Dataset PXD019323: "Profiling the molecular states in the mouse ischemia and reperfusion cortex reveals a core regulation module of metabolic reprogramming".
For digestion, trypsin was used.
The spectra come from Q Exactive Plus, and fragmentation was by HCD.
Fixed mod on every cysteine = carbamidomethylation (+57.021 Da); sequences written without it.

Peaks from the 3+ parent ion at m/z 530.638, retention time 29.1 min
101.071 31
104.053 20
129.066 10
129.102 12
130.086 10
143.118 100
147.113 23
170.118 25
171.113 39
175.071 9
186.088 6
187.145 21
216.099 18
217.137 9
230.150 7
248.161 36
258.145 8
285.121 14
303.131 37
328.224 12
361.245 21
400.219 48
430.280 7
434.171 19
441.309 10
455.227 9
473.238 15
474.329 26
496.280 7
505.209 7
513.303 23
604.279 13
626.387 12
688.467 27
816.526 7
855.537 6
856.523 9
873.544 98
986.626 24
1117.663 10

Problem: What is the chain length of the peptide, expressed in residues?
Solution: Number of residues: 14.

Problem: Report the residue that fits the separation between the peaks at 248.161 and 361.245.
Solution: With a residue mass of 113.084, leucine or isoleucine (L/I) matches the gap of 113.084.

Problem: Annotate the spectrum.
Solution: 147.113: y1, 248.161: y2, 361.245: y3, 474.329: y4, 688.467: y5, 816.526: y6, 873.544: y7, 986.626: y8, 1117.663: y9, 171.113: b2, 258.145: b3, 473.238: b5, 604.279: b6, 129.102: y1-18, 130.086: y1-17, 855.537: y7-18, 856.523: y7-17, 455.227: b5-18, 143.118: a2, 230.150: a3, 175.071: SS internal, 186.088: GQ internal, 216.099: SQ internal, 285.121: SSQ-18 internal, 303.131: SSQ internal, 328.224: K[+86.0368]L internal, 400.219: GQK[+86.0368] internal, 434.171: SSQM internal, 441.309: K[+86.0368]LI internal, 513.303: IGQK[+86.0368] internal, 101.071: Imm-Q, 104.053: Imm-M

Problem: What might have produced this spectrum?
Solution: AVSSQMIGQK[+86.0368]LITK
Confidence in the match: 0.90
Not ruled out: n/a